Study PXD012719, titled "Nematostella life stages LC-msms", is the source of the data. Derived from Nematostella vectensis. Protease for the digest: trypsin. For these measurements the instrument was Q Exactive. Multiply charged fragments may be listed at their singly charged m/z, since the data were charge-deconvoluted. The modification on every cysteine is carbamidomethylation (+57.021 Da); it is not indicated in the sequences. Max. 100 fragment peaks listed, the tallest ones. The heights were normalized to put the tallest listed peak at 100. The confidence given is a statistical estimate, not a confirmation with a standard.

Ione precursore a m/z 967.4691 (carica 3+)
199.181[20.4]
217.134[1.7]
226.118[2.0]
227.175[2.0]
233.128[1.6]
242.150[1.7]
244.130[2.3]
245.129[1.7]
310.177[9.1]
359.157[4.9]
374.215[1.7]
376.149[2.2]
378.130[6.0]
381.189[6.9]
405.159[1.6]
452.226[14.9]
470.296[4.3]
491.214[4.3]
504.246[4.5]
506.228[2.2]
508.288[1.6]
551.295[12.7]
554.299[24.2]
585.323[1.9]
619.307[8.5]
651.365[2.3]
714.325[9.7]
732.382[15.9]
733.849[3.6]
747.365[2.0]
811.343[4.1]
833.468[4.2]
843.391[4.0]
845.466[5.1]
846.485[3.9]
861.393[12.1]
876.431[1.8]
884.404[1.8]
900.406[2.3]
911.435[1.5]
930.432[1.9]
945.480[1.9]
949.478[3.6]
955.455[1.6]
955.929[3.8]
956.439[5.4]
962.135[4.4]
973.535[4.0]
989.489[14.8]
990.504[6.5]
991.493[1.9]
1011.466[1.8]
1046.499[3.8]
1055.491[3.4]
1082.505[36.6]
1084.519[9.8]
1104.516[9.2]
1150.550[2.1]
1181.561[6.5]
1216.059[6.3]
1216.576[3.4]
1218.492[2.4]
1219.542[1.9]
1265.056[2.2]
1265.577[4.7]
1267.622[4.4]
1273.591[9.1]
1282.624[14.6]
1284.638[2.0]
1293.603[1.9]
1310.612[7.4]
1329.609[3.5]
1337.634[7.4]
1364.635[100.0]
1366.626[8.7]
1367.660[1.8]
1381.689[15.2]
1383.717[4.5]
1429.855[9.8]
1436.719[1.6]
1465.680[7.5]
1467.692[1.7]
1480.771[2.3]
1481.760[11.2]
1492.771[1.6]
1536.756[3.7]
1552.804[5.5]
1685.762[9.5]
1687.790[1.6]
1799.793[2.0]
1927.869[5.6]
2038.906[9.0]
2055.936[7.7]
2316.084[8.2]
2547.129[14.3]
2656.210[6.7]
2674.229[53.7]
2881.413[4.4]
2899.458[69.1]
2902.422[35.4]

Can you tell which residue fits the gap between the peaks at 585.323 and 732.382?
Taking the difference yields 147.059, in agreement with phenylalanine (F), residue mass 147.068.

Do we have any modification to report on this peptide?
No reportable modification.

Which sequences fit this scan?
1. LIKDDFLQQNGYTPYDKFCPFYK, 99%

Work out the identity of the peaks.
199.18	a2
217.13	int. PF-CO
227.18	b2
242.15	int. LQ
244.13	int. KD
245.13	int. PF
310.18	y2
359.16	int. KDD
376.15	int. PYD
378.13	int. DDF
405.16	int. FCP
470.30	b4
491.21	int. DDFL
504.25	int. DFLQ
506.23	int. KDDF
551.30	b9 2+
554.30	y4
585.32	b5
714.33	y5
732.38	b6
811.34	int. PYDKFC
843.39	y13 2+
845.47	b7
861.39	y6
900.41	y14 2+
955.93	y15-NH3 2+
956.44	y15-NH3 2+ iso1
973.54	b8
989.49	y7
1104.52	y8
1216.06	y19 2+
1265.06	y20-NH3 2+
1337.63	y21 2+
1364.64	y10
1465.68	y11
1536.76	b13
1685.76	y13
1799.79	y14
1927.87	y15
2038.91	y16-NH3
2055.94	y16
2316.08	y18
2656.21	y21-H2O
2674.23	y21

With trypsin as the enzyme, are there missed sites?
The enzyme failed to cut after K3 and K17, giving a count of 2.

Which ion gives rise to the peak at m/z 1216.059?
Identity of m/z 1216.059: y19 2+ - the last 19 residues (DFLQQNGYTPYDKFCPFYK), charge 2+.